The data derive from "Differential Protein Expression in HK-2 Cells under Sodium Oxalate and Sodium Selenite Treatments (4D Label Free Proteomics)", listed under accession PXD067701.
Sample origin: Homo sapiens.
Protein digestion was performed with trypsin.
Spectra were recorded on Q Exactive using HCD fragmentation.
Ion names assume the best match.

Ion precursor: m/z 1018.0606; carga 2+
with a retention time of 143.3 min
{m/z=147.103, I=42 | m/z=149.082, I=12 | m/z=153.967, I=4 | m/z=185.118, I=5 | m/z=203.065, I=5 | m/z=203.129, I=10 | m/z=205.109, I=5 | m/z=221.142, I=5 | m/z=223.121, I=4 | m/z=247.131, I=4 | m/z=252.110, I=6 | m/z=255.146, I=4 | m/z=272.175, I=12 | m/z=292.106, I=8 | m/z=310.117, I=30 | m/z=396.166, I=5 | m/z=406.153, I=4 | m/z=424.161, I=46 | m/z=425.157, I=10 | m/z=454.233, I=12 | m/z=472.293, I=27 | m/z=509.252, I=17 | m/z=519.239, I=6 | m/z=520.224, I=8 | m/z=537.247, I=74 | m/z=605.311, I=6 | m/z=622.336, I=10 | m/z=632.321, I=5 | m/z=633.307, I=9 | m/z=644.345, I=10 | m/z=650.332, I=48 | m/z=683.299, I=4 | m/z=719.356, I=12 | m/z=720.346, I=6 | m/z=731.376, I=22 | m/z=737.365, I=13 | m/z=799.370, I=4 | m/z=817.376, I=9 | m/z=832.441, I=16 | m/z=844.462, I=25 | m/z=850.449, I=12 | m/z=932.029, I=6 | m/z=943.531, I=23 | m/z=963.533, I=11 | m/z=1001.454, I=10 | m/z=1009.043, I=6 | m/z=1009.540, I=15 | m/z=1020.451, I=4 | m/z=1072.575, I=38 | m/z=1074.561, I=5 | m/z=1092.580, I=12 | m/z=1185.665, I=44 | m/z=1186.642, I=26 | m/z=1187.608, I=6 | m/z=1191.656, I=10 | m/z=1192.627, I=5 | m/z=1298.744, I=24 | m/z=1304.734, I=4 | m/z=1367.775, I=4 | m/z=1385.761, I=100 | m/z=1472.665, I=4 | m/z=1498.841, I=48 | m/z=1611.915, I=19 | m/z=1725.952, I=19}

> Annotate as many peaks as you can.
537.247 -> b5, 650.332 -> b6, 424.161 -> b4, 1185.665 -> y11, 1072.575 -> y10, 310.117 -> b3, 472.293 -> y4, 844.462 -> y8, 1298.744 -> y12, 943.531 -> y9, 731.376 -> y7, 509.252 -> a5, 832.441 -> b8-H2O, 1009.540 -> precursor-NH3++, 737.365 -> b7, 719.356 -> b7-H2O, 850.449 -> b8, 272.175 -> y2, 1092.580 -> b10, 963.533 -> b9, 1191.656 -> b11, 622.336 -> a6, 644.345 -> y6, 633.307 -> b6-NH3, 292.106 -> b3-H2O, 520.224 -> b5-NH3, 932.029 -> y17++, 1009.043 -> precursor-H2O++, 519.239 -> b5-H2O, 252.110 -> internal-HN, 1074.561 -> b10-H2O, 396.166 -> a4, 632.321 -> b6-H2O, 255.146 -> y2-NH3, 1367.775 -> y13-H2O, 1304.734 -> b12, 406.153 -> b4-H2O

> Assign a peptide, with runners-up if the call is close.
DGHNLISLLEVLSGDSLPR (near certain, 99%)

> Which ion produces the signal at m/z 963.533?
The peak at m/z 963.533 belongs to b9, i.e. the first 9 residues (DGHNLISLL), charge 1+.

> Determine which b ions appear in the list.
b3, b4, b5, b6, b7, b8, b9, b10, b11 and b12.

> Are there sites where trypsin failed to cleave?
Zero missed sites.

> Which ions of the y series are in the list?
y2, y4, y6, y7, y8, y9, y10, y11, y12 and y17.